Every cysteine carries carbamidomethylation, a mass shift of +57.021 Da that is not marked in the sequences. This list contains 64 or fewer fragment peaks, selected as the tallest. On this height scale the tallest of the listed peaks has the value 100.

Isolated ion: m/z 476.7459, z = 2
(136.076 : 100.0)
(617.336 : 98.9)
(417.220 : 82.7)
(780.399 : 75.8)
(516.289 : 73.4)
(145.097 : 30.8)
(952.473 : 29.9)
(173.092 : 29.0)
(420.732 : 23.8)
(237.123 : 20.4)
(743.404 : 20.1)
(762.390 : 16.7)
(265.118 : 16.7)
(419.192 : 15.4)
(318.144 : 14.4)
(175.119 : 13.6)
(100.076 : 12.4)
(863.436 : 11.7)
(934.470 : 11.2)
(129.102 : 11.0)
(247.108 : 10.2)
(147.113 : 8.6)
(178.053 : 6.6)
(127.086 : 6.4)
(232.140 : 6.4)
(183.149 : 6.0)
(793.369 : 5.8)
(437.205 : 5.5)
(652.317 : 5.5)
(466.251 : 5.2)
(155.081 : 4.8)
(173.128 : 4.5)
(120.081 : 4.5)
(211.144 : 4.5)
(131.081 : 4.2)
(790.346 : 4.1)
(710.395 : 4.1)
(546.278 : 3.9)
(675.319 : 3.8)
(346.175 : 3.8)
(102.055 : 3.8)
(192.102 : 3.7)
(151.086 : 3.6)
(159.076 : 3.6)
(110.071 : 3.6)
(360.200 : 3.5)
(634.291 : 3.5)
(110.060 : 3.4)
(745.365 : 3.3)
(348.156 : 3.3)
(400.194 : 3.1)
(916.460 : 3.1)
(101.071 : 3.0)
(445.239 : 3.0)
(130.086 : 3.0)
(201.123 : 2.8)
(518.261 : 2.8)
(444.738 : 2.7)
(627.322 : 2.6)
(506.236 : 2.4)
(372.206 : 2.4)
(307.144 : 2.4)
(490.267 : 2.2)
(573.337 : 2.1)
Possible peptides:
1. ATYTVGQGR: 0.99
Modified residues: none
Formula: C40H65N13O14
Bonds covered: 7 of 8
Precursor neutral mass: 951.477 Da
Order not fixed by the main ion series: A1-T2
Interpreted peaks: 175.119 (y1+) | 232.140 (y2+) | 360.200 (y3+) | 417.220 (y4+) | 516.289 (y5+) | 617.336 (y6+) | 780.399 (y7+) | 173.092 (b2+) | 437.205 (b4+) | 400.194 (y4-NH3+) | 762.390 (y7-H2O+) | 863.436 (y8-H2O+) | 155.081 (b2-H2O+) | 318.144 (b3-H2O+) | 419.192 (b4-H2O+) | 518.261 (b5-H2O+) | 145.097 (a2+) | 173.128 (int(TV-CO)) | 201.123 (int(TV)) | 237.123 (int(TY-CO)) | 247.108 (int(TY-H2O)) | 265.118 (int(TY)) | 101.071 (immonium Q) | 136.076 (immonium Y)

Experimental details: The sample comes from Nicotiana benthamiana. The sample: material: leaf nuclear fractions and isolated Cajal bodies; extract: fluorescence-activated sorted nuclei and particles, crosslink reversed; method: label-free, Orbitrap Exploris 480, top20 HCD; pooled peak list. Protein cleavage by trypsin. Note that fragments of known charge are reported as if singly charged.